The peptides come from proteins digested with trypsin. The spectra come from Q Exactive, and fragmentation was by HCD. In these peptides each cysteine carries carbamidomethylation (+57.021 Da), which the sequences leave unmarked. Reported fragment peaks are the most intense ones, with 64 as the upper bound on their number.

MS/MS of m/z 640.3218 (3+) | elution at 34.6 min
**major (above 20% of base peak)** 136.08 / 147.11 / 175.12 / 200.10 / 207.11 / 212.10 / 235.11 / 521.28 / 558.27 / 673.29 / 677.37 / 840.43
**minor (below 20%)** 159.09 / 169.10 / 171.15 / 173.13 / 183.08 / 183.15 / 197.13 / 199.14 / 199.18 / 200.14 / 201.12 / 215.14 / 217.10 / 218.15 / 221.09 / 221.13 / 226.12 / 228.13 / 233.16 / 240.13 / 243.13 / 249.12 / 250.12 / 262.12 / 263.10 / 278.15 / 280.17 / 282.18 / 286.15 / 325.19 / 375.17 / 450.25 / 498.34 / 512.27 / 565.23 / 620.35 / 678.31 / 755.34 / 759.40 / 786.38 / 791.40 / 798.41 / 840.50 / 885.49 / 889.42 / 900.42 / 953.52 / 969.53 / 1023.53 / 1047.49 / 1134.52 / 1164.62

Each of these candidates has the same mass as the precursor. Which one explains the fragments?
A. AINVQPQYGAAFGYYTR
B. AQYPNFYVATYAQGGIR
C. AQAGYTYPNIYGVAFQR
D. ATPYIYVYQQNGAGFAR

C, i.e. AQAGYTYPNIYGVAFQR.

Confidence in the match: almost certain
Assignments: {"175.12": "y1+", "450.25": "y3+", "521.28": "y4+", "620.35": "y5+", "677.37": "y6+", "840.43": "y7+", "953.52": "y8+", "1164.62": "y10+", "200.10": "b2+", "755.34": "b7+", "286.15": "y2-NH3+", "183.08": "b2-NH3+", "228.13": "int. GVA", "325.19": "int. PNI", "375.17": "int. YPN", "136.08": "imm(Y)"}
Further peaks fit a co-eluting peptide: FSFNIDGYYR [z=2] - b2+ 235.11, y4+ 558.27, y5+ 673.29, y6+ 786.38, y7+ 900.42, y8+ 1047.49, y9+ 1134.52